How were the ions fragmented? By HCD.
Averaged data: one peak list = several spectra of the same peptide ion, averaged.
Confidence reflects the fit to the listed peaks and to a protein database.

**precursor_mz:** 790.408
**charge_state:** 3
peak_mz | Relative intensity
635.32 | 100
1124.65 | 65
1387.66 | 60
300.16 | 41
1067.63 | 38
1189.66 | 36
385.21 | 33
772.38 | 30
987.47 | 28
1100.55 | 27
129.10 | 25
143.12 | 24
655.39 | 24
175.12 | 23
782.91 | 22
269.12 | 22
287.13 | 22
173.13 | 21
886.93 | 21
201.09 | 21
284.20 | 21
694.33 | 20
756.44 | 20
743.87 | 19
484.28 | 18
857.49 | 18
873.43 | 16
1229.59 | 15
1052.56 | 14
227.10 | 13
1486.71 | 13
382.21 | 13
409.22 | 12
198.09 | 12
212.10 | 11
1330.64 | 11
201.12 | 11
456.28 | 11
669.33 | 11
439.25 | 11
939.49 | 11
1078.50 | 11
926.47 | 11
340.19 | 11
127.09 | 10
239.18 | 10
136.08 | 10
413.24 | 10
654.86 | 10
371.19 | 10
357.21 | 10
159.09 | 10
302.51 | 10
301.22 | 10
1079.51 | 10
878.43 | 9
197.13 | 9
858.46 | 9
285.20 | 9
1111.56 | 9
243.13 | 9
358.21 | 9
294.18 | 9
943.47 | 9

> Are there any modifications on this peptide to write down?
None.

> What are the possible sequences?
VAELALGGTAVGTELNTHPEYAR, 0.99

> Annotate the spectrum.
635.32 y5
1387.66 y12
300.16 b3
385.21 int(AELA)
772.38 y6
987.47 y8
1100.55 y9
143.12 a2
175.12 y1
287.13 int(GGTA)
886.93 y17++
201.09 int(AE)
694.33 y12++
743.87 y13++
484.28 b5
873.43 y7
1229.59 y10
227.10 int(PE)
1486.71 y13
409.22 y3
1330.64 y11
456.28 a5
136.08 Imm-Y
413.24 b4
878.43 y17-NH3++
243.13 int(EL)
943.47 y18++

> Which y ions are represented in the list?
y1, y3, y5, y6, y7, y8, y9, y10, y11, y12, y13, y17 and y18.

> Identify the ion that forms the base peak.
You are looking at y5 at m/z 635.32, which corresponds to the last 5 residues (PEYAR), charge 1+.